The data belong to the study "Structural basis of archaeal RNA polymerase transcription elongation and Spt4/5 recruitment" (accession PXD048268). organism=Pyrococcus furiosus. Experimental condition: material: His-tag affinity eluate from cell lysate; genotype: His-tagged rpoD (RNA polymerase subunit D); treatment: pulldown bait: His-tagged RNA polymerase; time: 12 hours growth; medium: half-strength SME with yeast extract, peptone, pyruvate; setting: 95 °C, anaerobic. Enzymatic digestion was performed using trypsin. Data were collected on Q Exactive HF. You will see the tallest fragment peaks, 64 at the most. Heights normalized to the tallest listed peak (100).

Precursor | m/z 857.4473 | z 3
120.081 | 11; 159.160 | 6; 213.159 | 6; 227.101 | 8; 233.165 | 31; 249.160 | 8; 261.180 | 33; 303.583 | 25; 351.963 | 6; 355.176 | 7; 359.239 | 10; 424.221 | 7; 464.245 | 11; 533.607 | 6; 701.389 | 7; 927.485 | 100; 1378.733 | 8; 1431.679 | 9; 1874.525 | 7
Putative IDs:
1. LFYIQAVHQESDVIPENIDAIR [60%]
Observed mass: 2569.320 Da
Ions assigned:
- y3, 359.239
- y6, 701.389
- y8, 927.485
- y8^2, 464.245
- b3, 424.221
- b12, 1431.679
- a2, 233.165
- internal VI, 213.159
- internal PE, 227.101
- imm(F), 120.081